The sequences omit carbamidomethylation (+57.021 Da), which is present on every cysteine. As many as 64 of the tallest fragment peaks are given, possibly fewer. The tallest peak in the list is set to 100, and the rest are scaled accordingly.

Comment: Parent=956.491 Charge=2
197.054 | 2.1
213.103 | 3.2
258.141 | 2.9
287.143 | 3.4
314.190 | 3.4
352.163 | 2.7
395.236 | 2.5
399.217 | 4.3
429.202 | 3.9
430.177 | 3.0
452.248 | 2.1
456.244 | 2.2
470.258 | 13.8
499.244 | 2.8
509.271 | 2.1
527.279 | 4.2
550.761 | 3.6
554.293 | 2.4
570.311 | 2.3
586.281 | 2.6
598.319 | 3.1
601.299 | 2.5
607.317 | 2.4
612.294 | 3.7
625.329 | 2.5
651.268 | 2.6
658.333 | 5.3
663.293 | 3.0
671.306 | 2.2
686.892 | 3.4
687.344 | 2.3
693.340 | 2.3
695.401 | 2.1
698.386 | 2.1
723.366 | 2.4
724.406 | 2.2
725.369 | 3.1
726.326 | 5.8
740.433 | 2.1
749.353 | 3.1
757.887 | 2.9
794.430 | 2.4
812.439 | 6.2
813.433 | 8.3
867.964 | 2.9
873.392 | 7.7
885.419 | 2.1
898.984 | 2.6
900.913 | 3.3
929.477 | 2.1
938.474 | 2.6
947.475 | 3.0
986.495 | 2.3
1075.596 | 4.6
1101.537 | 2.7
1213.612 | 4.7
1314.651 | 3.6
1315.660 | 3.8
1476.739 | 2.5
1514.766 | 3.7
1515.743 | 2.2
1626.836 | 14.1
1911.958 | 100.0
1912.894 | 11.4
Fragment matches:
- 1911.958: precursor
- 1626.836: y15
- 470.258: b5
- 873.392: y7
- 812.439: b9
- 726.326: y6
- 1213.612: y10
- 399.217: b4
- 527.279: b6
- 1315.660: y11 isotope
- 612.294: y5
- 1314.651: y11
- 550.761: y9++
- 598.319: b7
- 947.475: precursor-H2O++
- 258.141: a3
- 898.984: y17++
- 794.430: b9-H2O
- 607.317: y10++
- 986.495: y8
- 693.340: y12++
- 452.248: b5-H2O
- 509.271: b6-H2O
Suggested sequence: DAVLAGATLNIFNNHADR
Match confidence: confident, 99%
Share of listed intensity explained: 61% | Measured neutral mass: 1910.967 Da | Order not fixed by the main ion series: A2-V3, N14-R18

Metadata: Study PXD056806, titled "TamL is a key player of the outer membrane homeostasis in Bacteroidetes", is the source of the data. Sample: Flavobacterium johnsoniae. Digestion: trypsin. The instrument in this experiment was timsTOF Pro.